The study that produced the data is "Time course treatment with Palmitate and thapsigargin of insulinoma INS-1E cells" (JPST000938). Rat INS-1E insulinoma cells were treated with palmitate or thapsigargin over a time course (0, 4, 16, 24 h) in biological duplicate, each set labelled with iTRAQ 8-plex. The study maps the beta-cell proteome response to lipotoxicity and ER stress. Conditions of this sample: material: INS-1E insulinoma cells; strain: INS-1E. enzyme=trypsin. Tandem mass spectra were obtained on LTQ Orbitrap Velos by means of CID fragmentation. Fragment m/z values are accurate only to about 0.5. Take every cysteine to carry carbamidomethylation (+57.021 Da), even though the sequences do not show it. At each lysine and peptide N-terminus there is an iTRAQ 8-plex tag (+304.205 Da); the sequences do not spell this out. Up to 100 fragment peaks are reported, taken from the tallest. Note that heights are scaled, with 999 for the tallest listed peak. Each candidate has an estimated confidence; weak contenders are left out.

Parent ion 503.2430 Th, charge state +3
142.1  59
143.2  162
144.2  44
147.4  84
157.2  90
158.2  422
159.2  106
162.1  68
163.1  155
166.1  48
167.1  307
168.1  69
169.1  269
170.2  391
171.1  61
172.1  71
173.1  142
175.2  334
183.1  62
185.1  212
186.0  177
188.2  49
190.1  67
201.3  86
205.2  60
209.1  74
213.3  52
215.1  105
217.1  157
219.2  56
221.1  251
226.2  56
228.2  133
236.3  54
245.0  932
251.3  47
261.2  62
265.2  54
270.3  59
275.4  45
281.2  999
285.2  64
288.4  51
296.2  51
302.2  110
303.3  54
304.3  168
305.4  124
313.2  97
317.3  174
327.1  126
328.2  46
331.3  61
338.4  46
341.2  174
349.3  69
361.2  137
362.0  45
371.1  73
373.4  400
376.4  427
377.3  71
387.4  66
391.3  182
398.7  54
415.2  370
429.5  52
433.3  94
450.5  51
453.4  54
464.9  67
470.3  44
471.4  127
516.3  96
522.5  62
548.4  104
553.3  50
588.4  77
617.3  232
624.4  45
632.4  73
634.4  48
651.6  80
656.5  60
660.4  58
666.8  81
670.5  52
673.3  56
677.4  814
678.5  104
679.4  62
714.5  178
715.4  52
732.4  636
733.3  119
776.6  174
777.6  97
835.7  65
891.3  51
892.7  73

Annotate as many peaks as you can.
[(175.2, "y1 +R"), (304.3, "y2 +E"), (391.3, "y3 +S"), (245.0, "y4++ +P"), (617.3, "y5 +E"), (732.4, "y6 +D"), (376.4, "b1 +A"), (433.3, "b2 +G"), (548.4, "b3 +D"), (677.4, "b4 +E"), (776.6, "b5 +V"), (157.2, "y1-H2O"), (470.3, "y4-H2O"), (377.3, "b1 13C"), (678.5, "b4 13C"), (733.3, "y6 13C"), (777.6, "b5 13C")]

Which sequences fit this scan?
{"AGDEVDEPSER": "near certain"}

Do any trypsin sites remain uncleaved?
No missed sites.